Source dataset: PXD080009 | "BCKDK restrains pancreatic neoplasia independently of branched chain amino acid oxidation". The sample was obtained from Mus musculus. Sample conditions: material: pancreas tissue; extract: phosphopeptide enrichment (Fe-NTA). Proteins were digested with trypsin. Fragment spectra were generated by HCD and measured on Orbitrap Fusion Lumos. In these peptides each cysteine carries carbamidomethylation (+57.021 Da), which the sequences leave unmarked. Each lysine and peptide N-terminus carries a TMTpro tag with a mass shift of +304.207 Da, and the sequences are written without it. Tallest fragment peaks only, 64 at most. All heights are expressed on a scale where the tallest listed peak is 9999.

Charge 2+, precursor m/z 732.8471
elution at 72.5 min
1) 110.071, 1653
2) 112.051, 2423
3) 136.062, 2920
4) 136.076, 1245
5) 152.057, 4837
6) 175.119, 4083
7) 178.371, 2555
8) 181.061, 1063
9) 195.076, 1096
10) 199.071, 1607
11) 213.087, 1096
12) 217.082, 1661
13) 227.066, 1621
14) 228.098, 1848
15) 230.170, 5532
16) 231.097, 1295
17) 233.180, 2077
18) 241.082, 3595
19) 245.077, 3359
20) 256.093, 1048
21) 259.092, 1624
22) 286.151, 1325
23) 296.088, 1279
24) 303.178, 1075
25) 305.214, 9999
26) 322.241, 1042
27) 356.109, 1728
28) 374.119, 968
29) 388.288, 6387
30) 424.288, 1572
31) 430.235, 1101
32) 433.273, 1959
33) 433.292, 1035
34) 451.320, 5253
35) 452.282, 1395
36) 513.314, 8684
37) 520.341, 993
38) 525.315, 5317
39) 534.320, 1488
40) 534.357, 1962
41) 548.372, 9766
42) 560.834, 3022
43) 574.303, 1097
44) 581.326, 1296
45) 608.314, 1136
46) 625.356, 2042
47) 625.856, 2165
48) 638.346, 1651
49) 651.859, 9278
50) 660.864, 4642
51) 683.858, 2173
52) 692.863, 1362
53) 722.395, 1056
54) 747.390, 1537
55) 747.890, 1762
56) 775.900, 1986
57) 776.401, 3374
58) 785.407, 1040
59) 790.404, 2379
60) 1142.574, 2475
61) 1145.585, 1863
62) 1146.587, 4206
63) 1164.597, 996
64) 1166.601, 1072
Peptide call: FEGM(ox)S(ph)PLQR (probable)
Monoisotopic mass: 1463.6805 Da
Error: -0.6 ppm
Explained intensity: 20%
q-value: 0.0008
Protein: BolA-like protein 1 (Bola1, Q9D8S9)
Order not fixed by the main ion series: M4-S5, P6-L7
Explained peaks: y1 at 175.12, y2-NH3 at 286.15, y2 at 303.18, tag ion at 305.21, a1 at 424.29, b1 at 452.28, y4 at 513.31, b2 at 581.33, b3 at 638.35, parent-H3PO4²⁺ at 683.86